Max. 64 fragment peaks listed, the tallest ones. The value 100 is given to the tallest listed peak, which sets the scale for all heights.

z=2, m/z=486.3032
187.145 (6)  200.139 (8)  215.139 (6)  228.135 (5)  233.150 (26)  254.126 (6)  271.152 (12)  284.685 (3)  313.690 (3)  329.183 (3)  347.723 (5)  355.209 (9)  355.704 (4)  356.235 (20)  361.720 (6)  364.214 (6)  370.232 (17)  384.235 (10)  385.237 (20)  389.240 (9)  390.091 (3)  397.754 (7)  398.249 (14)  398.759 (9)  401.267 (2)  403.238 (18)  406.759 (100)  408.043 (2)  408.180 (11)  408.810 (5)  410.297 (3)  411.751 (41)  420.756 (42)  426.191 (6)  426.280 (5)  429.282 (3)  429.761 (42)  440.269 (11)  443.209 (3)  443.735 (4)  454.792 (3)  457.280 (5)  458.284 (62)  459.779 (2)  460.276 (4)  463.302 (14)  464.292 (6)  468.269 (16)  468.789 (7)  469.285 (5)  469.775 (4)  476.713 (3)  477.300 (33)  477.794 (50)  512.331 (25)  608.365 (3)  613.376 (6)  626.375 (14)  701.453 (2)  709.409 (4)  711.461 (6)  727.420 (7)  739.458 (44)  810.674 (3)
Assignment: NRLKNITL
Match confidence: very high
Modified residues: none
Intensity explained: 44%
Backbone bonds with an ion: 7 of 7
Observed mass: 970.592 Da
Order not shown by the fragments: none
Peak identities: 233.150 y(2)+; 460.276 y(4)+; 701.453 y(6)+; 429.282 y(7)++; 271.152 b(2)+; 384.235 b(3)+; 512.331 b(4)+; 626.375 b(5)+; 313.690 b(5)++; 739.458 b(6)+; 370.232 b(6)++; 420.756 b(7)++; 215.139 y(2)-H2O+; 254.126 b(2)-NH3+; 608.365 b(5)-H2O+; 361.720 b(6)-NH3++; 411.751 b(7)-H2O++; 711.461 a(6)+; 477.300 prec-H2O++; 477.794 prec-NH3++; 200.139 int(NI-CO); 228.135 int(NI); 329.183 int(NIT); 457.280 int(KNIT)

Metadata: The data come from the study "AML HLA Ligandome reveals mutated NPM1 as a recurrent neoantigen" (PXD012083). Sampled organism(s): Homo sapiens. Experimental condition: material: peripheral blood mononuclear cells; clinical group: acute myeloid leukemia; extract: HLA-bound peptides (immunoprecipitation). Which protease was used? None; the peptides were measured undigested. The spectra were recorded with CID fragmentation.